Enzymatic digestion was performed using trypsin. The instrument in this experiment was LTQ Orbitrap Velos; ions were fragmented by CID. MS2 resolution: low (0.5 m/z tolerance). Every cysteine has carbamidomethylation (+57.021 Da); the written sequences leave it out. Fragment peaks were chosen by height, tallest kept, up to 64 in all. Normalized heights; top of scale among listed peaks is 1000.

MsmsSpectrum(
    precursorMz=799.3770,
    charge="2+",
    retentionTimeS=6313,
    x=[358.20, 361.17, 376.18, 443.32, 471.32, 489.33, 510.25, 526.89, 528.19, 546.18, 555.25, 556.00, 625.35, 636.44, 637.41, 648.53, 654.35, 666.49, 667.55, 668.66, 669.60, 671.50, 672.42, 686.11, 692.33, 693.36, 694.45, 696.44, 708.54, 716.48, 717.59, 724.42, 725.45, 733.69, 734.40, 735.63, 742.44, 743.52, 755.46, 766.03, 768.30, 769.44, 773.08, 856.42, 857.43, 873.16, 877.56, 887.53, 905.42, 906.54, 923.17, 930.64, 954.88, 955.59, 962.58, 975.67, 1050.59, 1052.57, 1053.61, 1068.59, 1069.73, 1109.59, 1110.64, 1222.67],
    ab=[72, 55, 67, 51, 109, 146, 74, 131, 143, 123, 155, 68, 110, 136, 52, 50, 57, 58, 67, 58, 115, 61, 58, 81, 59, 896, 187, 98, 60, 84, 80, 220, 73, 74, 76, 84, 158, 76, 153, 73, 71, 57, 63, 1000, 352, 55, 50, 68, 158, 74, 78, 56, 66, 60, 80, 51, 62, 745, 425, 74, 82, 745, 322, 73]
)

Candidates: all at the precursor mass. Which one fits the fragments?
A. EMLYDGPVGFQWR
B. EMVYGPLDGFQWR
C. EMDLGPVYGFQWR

Candidate C. The b and y ion matches total 9 for A, 10 for B and 18 for C.

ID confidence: confident
Fragment matches: 358.20 = b(3)-18, 361.17 = y(2), 376.18 = b(3), 471.32 = y(3)-18 or b(4)-18, 489.33 = y(3) or b(4), 526.89 = y(8)(2+), 528.19 = b(5)-18, 546.18 = b(5), 555.25 = y(9)(2+), 625.35 = b(6)-18, 636.44 = y(4), 637.41 = y(4) isotope, 669.60 = y(11)(2+), 693.36 = y(5), 694.45 = y(5) isotope, 724.42 = b(7)-18, 725.45 = b(7)-18 isotope, 742.44 = b(7), 743.52 = b(7) isotope, 856.42 = y(6), 857.43 = y(6) isotope, 887.53 = b(8)-18, 905.42 = b(8), 906.54 = b(8) isotope, 955.59 = y(7), 962.58 = b(9), 1052.57 = y(8), 1053.61 = y(8) isotope, 1109.59 = y(9), 1110.64 = y(9) isotope, 1222.67 = y(10)